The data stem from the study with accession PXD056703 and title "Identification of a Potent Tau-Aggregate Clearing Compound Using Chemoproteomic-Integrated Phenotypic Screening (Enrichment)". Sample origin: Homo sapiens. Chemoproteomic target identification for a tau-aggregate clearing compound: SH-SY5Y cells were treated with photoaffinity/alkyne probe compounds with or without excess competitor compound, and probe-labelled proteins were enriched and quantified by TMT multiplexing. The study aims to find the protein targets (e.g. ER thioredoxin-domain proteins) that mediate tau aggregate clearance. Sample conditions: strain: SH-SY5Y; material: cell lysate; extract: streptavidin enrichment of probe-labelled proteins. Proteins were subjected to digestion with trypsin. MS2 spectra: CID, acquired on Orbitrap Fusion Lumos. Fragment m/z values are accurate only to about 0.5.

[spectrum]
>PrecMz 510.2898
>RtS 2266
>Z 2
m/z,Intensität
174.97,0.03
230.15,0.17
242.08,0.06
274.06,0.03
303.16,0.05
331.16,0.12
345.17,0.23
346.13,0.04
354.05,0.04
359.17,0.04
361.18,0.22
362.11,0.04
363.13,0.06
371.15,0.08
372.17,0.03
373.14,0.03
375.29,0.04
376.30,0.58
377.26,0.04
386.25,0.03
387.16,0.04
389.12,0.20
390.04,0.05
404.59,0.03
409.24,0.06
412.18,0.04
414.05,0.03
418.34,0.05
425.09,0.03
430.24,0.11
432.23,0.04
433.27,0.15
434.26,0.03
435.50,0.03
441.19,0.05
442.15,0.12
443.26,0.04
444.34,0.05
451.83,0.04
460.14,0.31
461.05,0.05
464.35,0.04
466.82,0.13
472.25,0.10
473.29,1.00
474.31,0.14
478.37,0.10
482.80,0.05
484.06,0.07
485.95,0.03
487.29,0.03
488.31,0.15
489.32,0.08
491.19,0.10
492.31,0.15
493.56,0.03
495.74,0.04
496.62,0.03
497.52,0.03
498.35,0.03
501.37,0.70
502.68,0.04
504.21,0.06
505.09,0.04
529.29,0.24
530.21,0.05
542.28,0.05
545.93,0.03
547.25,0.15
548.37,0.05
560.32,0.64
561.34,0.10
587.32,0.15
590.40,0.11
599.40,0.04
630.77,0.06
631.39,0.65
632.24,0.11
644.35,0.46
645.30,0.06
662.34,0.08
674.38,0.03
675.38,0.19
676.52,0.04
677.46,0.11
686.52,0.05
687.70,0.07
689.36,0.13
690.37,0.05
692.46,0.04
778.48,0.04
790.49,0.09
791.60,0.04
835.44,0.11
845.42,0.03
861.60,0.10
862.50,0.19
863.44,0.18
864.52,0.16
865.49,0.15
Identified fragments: y1 at 376.30, y2 at 473.29, y3 at 560.32, y4 at 631.39, y5 at 778.48, y6 at 835.44, y7^2 at 466.82, b3 at 242.08, b4 at 389.12, b5 at 460.14, b6 at 547.25, b7 at 644.35, y3-18 at 542.28, b4-18 at 371.15, b5-18 at 442.15, b6-18 at 529.29, a4 at 361.18, parent-18^2 at 501.37, y1 13C at 377.26, b4 13C at 390.04, b5-18 13C at 443.26, b5 13C at 461.05, y2 13C at 474.31, b6-18 13C at 530.21, b6 13C at 548.37, y3 13C at 561.34, y4 13C at 632.24, b7 13C at 645.30
Top candidate: SPGFASPK(+229.16) [almost certain]
Modifications: a TMT 6/10/11-plex tag on K8; Elemental formula: C44[13C]4H75N10[15N]O13; Monoisotopic mass: 1018.5650 Da; Intensity explained: 56%; From protein: Nuclear pore complex protein Nup153 (NUP153, P49790); Species: Homo sapiens; Neutral mass: 1018.565 Da; Residues whose order the peaks leave open: none